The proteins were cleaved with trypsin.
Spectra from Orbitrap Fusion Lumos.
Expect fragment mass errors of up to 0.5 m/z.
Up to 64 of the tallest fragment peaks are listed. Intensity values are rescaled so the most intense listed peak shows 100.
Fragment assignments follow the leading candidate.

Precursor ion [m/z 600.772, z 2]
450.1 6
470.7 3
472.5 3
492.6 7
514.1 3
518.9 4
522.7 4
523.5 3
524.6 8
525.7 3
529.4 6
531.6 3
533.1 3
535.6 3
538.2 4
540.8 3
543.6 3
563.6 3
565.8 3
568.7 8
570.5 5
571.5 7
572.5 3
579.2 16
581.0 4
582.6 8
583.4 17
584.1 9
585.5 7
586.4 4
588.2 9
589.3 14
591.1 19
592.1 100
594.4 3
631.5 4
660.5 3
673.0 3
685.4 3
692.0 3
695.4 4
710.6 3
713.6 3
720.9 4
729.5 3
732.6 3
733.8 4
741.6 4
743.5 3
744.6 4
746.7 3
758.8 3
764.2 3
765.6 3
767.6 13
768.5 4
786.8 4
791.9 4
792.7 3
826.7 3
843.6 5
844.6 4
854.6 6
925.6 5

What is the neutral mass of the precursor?
The m/z less the proton mass (1.00728), all multiplied by 2, is 1199.529 Da.

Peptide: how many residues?
It has 10 residues.

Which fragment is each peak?
y_4+	524.6
y_6+ +GW	767.6
y_7+ +S	854.6
y_8+ +A	925.6
precursor-H2O++	592.1
y_4+ 13C	525.7
y_6+ 13C	768.5

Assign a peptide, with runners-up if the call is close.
{"QM(ox)ASGWETFK": "very high, 98%"}

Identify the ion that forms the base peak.
m/z 592.1 is due to precursor-H2O++, that is, the whole peptide after loss of water.